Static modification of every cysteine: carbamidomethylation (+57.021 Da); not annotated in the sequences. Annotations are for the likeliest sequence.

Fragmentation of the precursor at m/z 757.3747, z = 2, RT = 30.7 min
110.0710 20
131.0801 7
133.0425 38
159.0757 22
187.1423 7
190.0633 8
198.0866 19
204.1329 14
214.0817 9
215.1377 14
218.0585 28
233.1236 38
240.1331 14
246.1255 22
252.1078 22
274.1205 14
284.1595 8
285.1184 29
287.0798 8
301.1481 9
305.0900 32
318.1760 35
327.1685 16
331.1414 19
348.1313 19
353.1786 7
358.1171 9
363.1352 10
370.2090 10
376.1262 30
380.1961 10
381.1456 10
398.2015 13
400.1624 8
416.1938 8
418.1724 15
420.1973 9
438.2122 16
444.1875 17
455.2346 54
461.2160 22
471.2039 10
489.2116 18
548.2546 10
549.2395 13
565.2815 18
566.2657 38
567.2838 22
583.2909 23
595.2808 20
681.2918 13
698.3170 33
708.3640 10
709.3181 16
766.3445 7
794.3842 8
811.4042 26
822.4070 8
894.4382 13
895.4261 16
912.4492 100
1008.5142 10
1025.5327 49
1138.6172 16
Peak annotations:
y2	204.13
y3	318.18
y4	455.23
y5	583.29
y6	698.32
y7	811.40
y8	912.45
y9	1025.53
y10	1138.62
b2	159.08
b4	376.13
b5	489.21
y3-NH3	301.15
y4-NH3	438.21
y5-NH3	566.27
y6-NH3	681.29
y8-H2O	894.44
y8-NH3	895.43
y9-NH3	1008.51
b3-H2O	198.09
b4-H2O	358.12
b5-H2O	471.20
a2	131.08
a4	348.13
a5	461.22
internal IT-CO	187.14
internal GC-CO	190.06
internal IT	215.14
internal GC	218.06
internal CL-CO	246.13
internal HN	252.11
internal CL	274.12
internal SGC-H2O	287.08
internal SGC	305.09
internal GCL	331.14
internal SGCL	418.17
imm H	110.07
imm C(cam)	133.04
Rank 1: ASGCLITLDQHNGK
Estimated confidence: very strong
Competing matches: -
Theoretical neutral mass: 1512.7355 Da; Matched intensity: 71%; Residues the ladder does not order: A1-S2, G3-C4, G13-K14

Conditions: The sample: run type: standard. Fragmentation mode: HCD. The peptides are synthetic standards.